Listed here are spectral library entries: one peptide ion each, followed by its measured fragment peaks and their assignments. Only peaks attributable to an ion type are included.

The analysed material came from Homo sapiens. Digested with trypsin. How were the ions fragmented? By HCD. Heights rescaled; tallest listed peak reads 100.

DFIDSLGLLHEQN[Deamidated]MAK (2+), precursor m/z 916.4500
110.073	29	imm(H)
120.082	36	imm(F)
129.103	44	y1-H2O
147.114	44	y1
218.151	34	y2
235.108	74	a2
263.104	100	b2
349.190	37	y3
376.189	39	b3
464.219	36	y4
491.217	23	b4
560.242	28	b5-H2O
578.251	24	b5
671.352	25	y12++
676.342	32	b12-NH3++
721.327	27	y6
748.357	24	b7
785.401	33	y14++
858.383	62	y7
907.451	28	precursor-H2O++
971.473	56	y8
1084.567	31	y9
1141.574	99	y10
1341.699	30	y12
1456.733	49	y13
Certainty: 0.98

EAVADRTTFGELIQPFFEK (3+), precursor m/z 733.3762
101.071	9	imm(Q)
102.055	19	a1
120.081	47	imm(F)
129.102	11	y1-H2O
147.113	12	y1
173.092	24	a2
183.076	14	b2-H2O
187.071	11	int AD
201.087	35	b2
242.150	13	int IQ
245.128	16	int PF
258.144	9	y2-H2O
276.156	11	y2
282.145	12	b3-H2O
300.154	13	b3
389.199	10	y6-H2O++
392.196	9	int PFF
423.223	23	y3
521.239	15	int PFFE
570.292	10	y4
667.344	100	y5
777.392	22	y6-H2O
778.379	50	y6-NH3
795.403	15	y6
826.406	13	b8-H2O
908.485	29	y7
949.982	17	y16++
973.468	10	b9-H2O
991.479	10	b9
999.521	12	y17++
1021.570	11	y8
1030.494	10	b10-H2O
1159.538	38	b11-H2O
1177.547	31	b11
1272.619	16	b12-H2O
1290.631	15	b12
Certainty: 0.99

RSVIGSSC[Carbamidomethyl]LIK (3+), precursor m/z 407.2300
129.102	17	y1-H2O
130.086	15	y1-NH3
147.113	26	y1
187.108	10	int SV
244.140	11	b2
260.197	7	y2
315.214	38	a3
343.209	100	b3
373.281	6	y3
428.298	12	a4
456.292	8	b4
513.315	13	b5
533.311	9	y4
620.343	10	y5
707.375	6	y6
746.387	10	y7-H2O
764.398	30	y7
Certainty: 0.90

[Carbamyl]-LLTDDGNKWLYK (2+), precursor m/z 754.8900
129.103	100	a1
130.087	22	y1-NH3
136.076	25	imm(Y)
147.113	33	y1
157.098	81	b1
159.092	8	imm(W)
187.144	7	int LT-CO
215.140	7	int LT
270.182	23	b2
292.166	4	y2-H2O
300.170	4	int WL
310.177	34	y2
423.257	8	y3
609.340	13	y4
620.307	11	y10++
737.431	4	y5
908.489	10	y7
1023.518	6	y8
1138.559	11	y9
1239.598	14	y10
Certainty: 0.99

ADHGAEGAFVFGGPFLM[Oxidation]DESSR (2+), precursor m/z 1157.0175
110.071	17	imm(H)
306.121	22	b3-H2O
324.129	25	b3
349.185	24	y3
381.153	49	b4
452.189	62	b5
478.227	30	y4
581.233	57	b6
638.252	16	b7
681.298	21	a8
709.291	100	b8
740.301	17	y6
789.378	20	y7-CH4SO
856.364	75	b9
955.429	94	b10
1090.517	25	y10-CH4SO
1097.494	21	y9
1102.489	24	b11
1147.545	65	y11-CH4SO
1147.995	18	precursor-H2O++
1148.525	21	precursor-NH3++
1159.521	20	b12
1211.545	77	y11
1294.606	78	y12-CH4SO
1358.603	89	y12
1540.749	27	y14-CH4SO
1604.751	23	y14
1732.790	21	y16
Certainty: 0.99

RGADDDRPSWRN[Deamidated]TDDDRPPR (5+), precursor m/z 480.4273
175.120	8	y1
263.167	24	y4++
272.173	6	y2
320.682	100	y5++
369.227	12	y3
378.196	6	y6++
393.680	5	b7++
400.196	11	b4
477.225	6	y8-H2O++
486.235	6	y8++
515.223	52	b5
538.258	5	y13+++
538.591	6	y13+++ M+1
548.579	9	b14+++
586.922	64	b15+++
Certainty: 0.95